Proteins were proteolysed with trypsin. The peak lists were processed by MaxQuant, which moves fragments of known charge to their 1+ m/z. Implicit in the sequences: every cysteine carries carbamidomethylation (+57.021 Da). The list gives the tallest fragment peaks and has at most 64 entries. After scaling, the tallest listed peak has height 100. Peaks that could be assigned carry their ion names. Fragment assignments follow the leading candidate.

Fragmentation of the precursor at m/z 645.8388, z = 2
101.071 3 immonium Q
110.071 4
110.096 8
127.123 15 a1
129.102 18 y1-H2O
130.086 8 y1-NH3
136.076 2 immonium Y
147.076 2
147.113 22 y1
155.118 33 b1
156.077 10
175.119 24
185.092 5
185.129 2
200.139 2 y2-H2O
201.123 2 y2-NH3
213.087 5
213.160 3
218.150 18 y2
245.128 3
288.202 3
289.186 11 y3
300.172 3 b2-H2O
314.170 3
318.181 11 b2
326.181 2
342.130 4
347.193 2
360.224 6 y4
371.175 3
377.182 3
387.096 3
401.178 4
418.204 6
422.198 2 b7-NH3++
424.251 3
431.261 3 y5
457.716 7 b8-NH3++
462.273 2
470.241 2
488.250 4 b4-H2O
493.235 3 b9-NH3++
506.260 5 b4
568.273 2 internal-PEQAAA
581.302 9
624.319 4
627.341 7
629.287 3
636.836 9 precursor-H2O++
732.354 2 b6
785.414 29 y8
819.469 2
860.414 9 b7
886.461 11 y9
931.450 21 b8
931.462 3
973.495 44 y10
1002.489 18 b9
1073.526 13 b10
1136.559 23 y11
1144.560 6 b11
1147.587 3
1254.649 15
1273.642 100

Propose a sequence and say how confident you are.
[+26.0157]-KYSTPEQAAAAK
Chance of being right: 0.90

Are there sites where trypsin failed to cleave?
1, after K1.

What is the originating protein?
AT-hook motif nuclear-localized protein (LOC104215176, A0A1U7VLL0, Nicotiana sylvestris), residues 81 to 92 (not unique: other genes encoding it, 1).

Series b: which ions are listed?
b1, b2, b4, b6, b7, b8, b9, b10 and b11.

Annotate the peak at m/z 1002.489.
Assignment for m/z 1002.489: b9, i.e. the first 9 residues (KYSTPEQAA), charge 1+.